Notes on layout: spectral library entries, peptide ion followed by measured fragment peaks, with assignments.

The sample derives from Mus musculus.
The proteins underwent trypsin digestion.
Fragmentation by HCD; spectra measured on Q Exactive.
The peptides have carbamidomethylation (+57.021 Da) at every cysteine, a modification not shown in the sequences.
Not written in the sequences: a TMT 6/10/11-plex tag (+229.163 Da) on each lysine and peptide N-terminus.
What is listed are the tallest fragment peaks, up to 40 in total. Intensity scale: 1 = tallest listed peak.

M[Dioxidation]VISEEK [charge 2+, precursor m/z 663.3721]
```text
110.072|0.08
158.118|0.05
173.149|0.06
175.119|0.06
176.160|0.06
186.153|0.07
188.160|0.09
230.170|1.00 (intact tag)
288.202|0.04
365.205|0.11 (a1+)
368.203|0.09
376.275|0.39 (y1+)
393.200|0.53 (b1+)
445.239|0.13
458.249|0.05
464.274|0.28 (a2+)
492.269|0.34 (b2+)
505.318|0.26 (y2+)
515.781|0.06
577.356|0.06 (a3+)
605.352|0.25 (b3+)
634.360|0.08 (y3+)
654.366|0.04 (precursor-H2O++)
692.384|0.11 (b4+)
721.392|0.25 (y4+)
793.433|0.05 (a5+)
800.435|0.07
803.419|0.04 (b5-H2O+)
821.428|0.12 (b5+)
834.476|0.13 (y5+)
933.544|0.09 (y6+)
950.471|0.08 (b6+)
968.484|0.04
1096.578|0.04
1097.575|0.04
1152.598|0.04
1167.613|0.08
1168.613|0.17
1169.614|0.19
1170.620|0.21
```
Est. probability: 90%

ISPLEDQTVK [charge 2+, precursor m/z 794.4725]
```text
110.072|0.13
158.093|0.04
175.119|0.12
176.160|0.04
186.153|0.05
188.160|0.09
230.170|1.00 (intact tag)
301.244|0.09
315.154|0.05
315.260|0.23 (a1+)
329.239|0.11
343.254|0.26 (b1+)
376.276|0.23 (y1+)
402.292|0.04 (a2+)
428.307|0.05
430.287|0.18 (b2+)
475.344|0.08 (y2+)
499.345|0.06 (a3+)
576.392|0.06 (y3+)
587.324|0.05
624.274|0.03
673.399|0.08
687.425|0.04 (y4-NH3+)
704.451|0.09 (y4+)
716.369|0.08
725.430|0.03
730.901|0.09
736.372|0.04
769.465|0.04 (b5+)
787.405|0.06
802.443|0.07
819.479|0.03 (y5+)
852.432|0.03
870.440|0.06
884.493|0.09 (b6+)
888.451|0.05
939.501|0.04
1158.657|0.05 (y8+)
1245.691|0.03 (y9+)
1246.693|0.04 (y9+ iso1)
```
Est. probability: 99%

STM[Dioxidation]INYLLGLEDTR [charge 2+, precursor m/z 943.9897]
```text
110.072|0.08
112.087|0.04 (Imm-R-NH3)
115.087|0.04
116.071|0.04
120.081|0.04
136.076|0.10 (Imm-Y)
144.077|0.03
158.093|0.10 (y1-NH3+)
175.119|0.20 (y1+)
186.153|0.04
187.144|0.03
188.160|0.06
230.170|0.43 (intact tag)
232.141|0.07
241.130|0.03
258.157|0.03 (y2-H2O+)
259.141|0.08 (y2-NH3+)
276.167|1.00 (y2+)
289.207|0.05 (a1+)
301.208|0.07
317.203|0.10 (b1+)
376.276|0.12
391.194|0.05 (y3+)
414.292|0.08
418.250|0.06 (b2+)
447.313|0.09
542.351|0.09
581.281|0.19 (b3+)
666.370|0.07 (a4+)
671.392|0.13
676.455|0.03
690.342|0.04 (y6+)
694.364|0.07 (b4+)
742.430|0.07
808.408|0.20 (b5+)
971.471|0.17 (b6+)
1084.556|0.11 (b7+)
1197.635|0.03 (b8+)
1254.660|0.04 (b9+)
1611.812|0.03 (b12+)
```
Est. probability: 90%

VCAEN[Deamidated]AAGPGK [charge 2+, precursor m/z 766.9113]
```text
158.118|0.06
173.150|0.04
175.119|0.04
175.157|0.04
176.160|0.06
186.153|0.05
188.160|0.09
230.159|0.02
230.170|1.00 (intact tag)
301.244|0.22 (a1+)
329.239|0.27 (b1+)
376.276|0.20 (y1+)
398.261|0.03
461.274|0.03 (a2+)
489.269|0.15 (b2+)
530.351|0.25 (y3+)
532.312|0.05 (a3+)
560.309|0.07 (b3+)
587.372|0.32 (y4+)
658.408|0.13 (y5+)
659.022|0.04
661.356|0.02 (a4+)
689.351|0.08 (b4+)
729.446|0.24 (y6+)
745.935|0.03
758.411|0.02
758.923|0.04
804.376|0.33 (b5+)
844.473|0.05 (y7+)
875.412|0.12 (b6+)
946.451|0.10 (b7+)
973.513|0.02 (y8+)
1003.473|0.06 (b8+)
1044.552|0.02 (y9+)
1204.581|0.03 (y10+)
1205.581|0.04 (y10+ iso1)
1361.680|0.02
1375.693|0.07
1377.692|0.07
1378.694|0.09
```
Est. probability: 99%